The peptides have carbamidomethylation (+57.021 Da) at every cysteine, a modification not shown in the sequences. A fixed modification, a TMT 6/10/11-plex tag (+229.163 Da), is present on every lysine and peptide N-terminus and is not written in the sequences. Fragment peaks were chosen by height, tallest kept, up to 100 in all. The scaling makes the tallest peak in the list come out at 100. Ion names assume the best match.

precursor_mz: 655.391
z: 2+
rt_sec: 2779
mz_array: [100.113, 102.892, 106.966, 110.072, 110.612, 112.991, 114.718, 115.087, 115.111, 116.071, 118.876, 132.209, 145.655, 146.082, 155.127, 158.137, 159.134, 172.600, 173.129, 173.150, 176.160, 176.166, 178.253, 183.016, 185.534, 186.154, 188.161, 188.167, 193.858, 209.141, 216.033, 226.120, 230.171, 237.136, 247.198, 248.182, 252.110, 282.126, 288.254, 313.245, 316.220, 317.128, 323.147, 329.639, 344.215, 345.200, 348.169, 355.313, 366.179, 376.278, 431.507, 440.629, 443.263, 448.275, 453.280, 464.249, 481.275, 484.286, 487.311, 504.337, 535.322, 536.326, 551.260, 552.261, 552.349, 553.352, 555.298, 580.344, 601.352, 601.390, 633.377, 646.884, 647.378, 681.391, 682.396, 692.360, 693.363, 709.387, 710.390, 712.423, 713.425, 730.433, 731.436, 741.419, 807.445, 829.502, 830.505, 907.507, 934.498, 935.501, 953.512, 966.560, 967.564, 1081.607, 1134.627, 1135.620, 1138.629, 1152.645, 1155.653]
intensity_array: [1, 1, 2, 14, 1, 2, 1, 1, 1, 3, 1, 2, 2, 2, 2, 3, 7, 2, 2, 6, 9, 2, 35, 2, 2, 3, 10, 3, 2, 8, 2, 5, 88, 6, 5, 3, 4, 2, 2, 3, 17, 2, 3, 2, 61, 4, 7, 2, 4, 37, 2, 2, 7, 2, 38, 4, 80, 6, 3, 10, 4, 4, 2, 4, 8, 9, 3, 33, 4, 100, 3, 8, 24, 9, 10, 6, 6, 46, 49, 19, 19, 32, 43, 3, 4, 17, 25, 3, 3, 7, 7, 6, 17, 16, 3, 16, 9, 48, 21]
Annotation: y1 = 376.278 | y2 = 504.337 | y3 = 601.390 | y4 = 730.433 | y5 = 829.502 | y6 = 966.560 | b1 = 344.215 | b2 = 481.275 | b3 = 580.344 | b4 = 709.387 | b6 = 934.498 | y2-NH3 = 487.311 | y4-H2O = 712.423 | b2-NH3 = 464.249 | b4-NH3 = 692.360 | a1 = 316.220 | a2 = 453.280 | a3 = 552.349 | a4 = 681.391 | int(HV-CO) = 209.141 | int(PQ) = 226.120 | int(HV) = 237.136 | int(HVE-H2O) = 348.169 | int(HVE) = 366.179 | immonium H = 110.072 | cleaved tag = 230.171
Interpretation: NHVEPQK (confidence 99%)
Mods: only the fixed ones | Monoisotopic mass: 1308.7556 Da | Explained intensity: 55% | Cleavages seen: 6 of 6 | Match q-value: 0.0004 | Protein match: Hydrogenase, Fe-only (Dhaf_4621, B8FXM1) | Taxon: Desulfitobacterium hafniense | Residues whose order the peaks leave open: none

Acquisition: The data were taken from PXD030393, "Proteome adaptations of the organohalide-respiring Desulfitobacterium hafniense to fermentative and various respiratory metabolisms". Origin (species): Desulfitobacterium hafniense DCB-2. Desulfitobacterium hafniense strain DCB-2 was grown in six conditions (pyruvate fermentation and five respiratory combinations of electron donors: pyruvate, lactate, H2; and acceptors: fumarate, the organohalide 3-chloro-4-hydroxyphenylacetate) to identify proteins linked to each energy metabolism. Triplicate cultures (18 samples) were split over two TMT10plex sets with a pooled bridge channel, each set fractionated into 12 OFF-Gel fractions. Experimental condition: strain: DCB-2; material: cells; extract: OFF-Gel peptide fraction; fraction: 09. Peptides were generated by digestion with trypsin. The peptide ions were fragmented by HCD; the mass spectrometer was Orbitrap Fusion Lumos.